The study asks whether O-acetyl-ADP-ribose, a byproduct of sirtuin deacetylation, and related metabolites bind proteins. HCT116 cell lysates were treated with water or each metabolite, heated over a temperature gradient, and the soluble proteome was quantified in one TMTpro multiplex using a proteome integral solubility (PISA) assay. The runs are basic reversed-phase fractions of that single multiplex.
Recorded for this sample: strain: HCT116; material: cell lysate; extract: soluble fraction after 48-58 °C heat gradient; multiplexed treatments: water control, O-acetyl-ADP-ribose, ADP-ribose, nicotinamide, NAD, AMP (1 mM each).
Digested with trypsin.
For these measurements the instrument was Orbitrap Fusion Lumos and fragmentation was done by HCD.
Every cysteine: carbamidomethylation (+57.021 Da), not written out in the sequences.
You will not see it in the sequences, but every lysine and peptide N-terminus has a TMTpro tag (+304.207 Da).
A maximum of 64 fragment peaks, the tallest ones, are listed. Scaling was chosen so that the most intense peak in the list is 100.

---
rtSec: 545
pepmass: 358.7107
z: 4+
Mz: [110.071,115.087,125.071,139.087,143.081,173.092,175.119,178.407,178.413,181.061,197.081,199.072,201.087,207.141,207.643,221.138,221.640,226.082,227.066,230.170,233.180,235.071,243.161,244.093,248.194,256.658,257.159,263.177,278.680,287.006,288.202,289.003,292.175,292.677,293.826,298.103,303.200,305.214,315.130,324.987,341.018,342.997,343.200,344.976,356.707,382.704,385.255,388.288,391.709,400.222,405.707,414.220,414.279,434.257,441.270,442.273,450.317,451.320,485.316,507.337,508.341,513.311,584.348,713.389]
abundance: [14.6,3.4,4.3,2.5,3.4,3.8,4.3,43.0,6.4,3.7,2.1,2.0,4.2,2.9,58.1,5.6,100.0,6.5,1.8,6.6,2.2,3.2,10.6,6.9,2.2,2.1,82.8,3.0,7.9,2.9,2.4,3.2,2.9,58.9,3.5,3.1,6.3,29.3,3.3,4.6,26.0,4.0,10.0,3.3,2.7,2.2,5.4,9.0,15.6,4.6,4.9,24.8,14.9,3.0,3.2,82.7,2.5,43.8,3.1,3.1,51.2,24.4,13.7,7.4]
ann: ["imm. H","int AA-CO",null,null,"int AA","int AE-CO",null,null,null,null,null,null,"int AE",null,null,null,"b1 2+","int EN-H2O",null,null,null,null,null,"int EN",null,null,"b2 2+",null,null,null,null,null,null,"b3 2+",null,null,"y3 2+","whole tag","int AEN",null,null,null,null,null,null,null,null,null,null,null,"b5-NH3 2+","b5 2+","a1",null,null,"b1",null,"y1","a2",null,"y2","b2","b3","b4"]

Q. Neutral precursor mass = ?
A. Multiplying (m/z − 1.00728) by 4 gives a neutral mass of 1430.814 Da.

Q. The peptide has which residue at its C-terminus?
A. Lysine, K.

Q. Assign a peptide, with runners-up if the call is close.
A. HAAENPGK, 99%

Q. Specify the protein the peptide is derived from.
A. Heterogeneous nuclear ribonucleoprotein U (HNRNPU, Q00839), residues 517 to 524.

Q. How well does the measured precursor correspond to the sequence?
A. Calc. m/z 358.7105, error +0.7 ppm.

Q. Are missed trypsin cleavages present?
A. Missed sites: 0.